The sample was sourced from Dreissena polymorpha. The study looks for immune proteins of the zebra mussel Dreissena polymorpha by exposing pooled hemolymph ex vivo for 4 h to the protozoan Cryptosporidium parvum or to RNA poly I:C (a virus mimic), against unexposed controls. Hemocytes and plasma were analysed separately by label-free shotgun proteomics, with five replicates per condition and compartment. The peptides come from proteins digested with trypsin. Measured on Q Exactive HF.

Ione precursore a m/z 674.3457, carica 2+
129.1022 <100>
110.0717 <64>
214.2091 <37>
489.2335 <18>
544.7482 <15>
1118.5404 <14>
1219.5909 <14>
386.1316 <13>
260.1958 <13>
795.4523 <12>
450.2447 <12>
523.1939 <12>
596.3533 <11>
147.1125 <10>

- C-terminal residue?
  K, that is, lysine.

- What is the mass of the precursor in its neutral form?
  1346.677 Da, obtained as 2 × (m/z − 1.00728).

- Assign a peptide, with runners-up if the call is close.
  - KTC[Carbamidomethyl]YAQHAQIK [very strong, 99%]

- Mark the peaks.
  imm H (110.0717), y1-H2O (129.1022), y1 (147.1125), y2 (260.1958), HAQI internal (450.2447), C[Carbamidomethyl]YAQ internal (523.1939), b9++ (544.7482), y5 (596.3533), y7 (795.4523), y9 (1118.5404), y10 (1219.5909)

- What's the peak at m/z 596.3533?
  You are looking at y5 at m/z 596.3533, which corresponds to the last 5 residues (HAQIK), charge 1+.

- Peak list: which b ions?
  b9.

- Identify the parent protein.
  Small ribosomal subunit protein eS1 (DPMN_115966, A0A9D4KNV9), residues 152 to 162.

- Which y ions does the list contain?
  y1, y2, y5, y7, y9 and y10.